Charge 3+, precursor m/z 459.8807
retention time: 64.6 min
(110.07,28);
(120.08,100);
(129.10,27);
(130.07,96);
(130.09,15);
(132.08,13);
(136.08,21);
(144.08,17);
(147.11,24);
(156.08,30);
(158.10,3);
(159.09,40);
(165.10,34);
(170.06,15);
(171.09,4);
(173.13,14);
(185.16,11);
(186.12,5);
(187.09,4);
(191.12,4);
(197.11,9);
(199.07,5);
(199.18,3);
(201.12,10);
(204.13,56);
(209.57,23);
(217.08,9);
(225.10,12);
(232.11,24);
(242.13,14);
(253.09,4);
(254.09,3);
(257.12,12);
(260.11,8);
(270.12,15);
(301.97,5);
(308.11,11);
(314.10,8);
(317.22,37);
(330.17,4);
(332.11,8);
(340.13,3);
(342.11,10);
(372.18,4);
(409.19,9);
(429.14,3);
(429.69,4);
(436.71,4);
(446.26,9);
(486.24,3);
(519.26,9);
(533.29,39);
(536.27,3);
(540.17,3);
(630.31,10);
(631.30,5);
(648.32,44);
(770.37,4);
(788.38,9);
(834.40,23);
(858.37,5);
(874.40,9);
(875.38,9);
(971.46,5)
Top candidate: FC[Carbamidomethyl]VLDSHYVTH
Confidence: highly likely
Could also be: none found
Calculated mass: 1376.6183 Da
Observed mass: 1376.620 Da
Peptide ends: one end was not made by the enzyme
Residues whose order the peaks leave open: F1-C2, S6-H7, Y8-V9
Annotated peaks:
mz,ion
156.08,y1
257.12,y2
519.26,y4
372.18,y6 2+
858.37,y7
429.69,y7 2+
971.46,y8
486.24,y8 2+
308.11,b2
340.13,internal-DSH
110.07,imm(H)
120.08,imm(F)
136.08,imm(Y)

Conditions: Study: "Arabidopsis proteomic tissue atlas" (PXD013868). The sample originates from Arabidopsis thaliana. Experimental condition: strain: Columbia-0; genotype: wild type. Cleavage enzyme: trypsin. Peptides were fragmented with HCD and the spectra were recorded on Q Exactive HF.